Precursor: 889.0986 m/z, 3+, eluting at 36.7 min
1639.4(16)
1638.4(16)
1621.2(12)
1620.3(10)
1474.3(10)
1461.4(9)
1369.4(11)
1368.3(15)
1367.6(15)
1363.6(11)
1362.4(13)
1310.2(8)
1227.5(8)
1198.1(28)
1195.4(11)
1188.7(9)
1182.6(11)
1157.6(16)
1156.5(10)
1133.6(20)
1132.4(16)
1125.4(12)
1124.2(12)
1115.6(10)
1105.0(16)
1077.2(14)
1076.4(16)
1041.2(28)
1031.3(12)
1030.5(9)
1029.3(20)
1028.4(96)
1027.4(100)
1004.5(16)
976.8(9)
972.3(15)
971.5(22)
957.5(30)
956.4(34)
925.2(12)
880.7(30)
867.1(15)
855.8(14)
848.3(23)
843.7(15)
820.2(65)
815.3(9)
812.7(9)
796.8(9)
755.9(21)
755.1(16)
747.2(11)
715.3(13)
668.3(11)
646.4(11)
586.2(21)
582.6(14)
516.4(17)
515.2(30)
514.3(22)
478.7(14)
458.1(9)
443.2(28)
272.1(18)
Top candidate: [TMT6plex]-AAAAGGEGAAAPGEQAGGAGAEGAAGGEPR
Reliability: 0.99
Mods: a TMT 6/10/11-plex tag on the N-terminus
Chemical formula: C105[13C]4H174N35[15N]O42
Theoretical neutral mass: 2664.2691 Da
Matched intensity: 39%
Bond coverage: 12 of 29
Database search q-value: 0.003
Specificity: one end was not made by the enzyme
Stretches of unproven order: A1-A3, G5-A10, P12-Q15, G20-A24, G27-E28, P29-R30
Assignments:
272.1	y2
443.2	b3
458.1	y4 or y10++
514.3	b4
515.2	y5
586.2	y6
812.7	b18++
820.2	y19++
848.3	b19++
855.8	y20++
956.4	b10
971.5	y11
972.3	y11 13C
1027.4	b11
1076.4	y26++ or b25++
1105.0	b26++
1156.5	y14
1188.7	b28-H2O++
1227.5	y15

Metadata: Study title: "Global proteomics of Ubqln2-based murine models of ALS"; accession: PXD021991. The study's record names Homo sapiens and Mus musculus. Digestion of the proteins employed trypsin. Fragmentation technique: CID. MS2 resolution: low (0.5 m/z tolerance).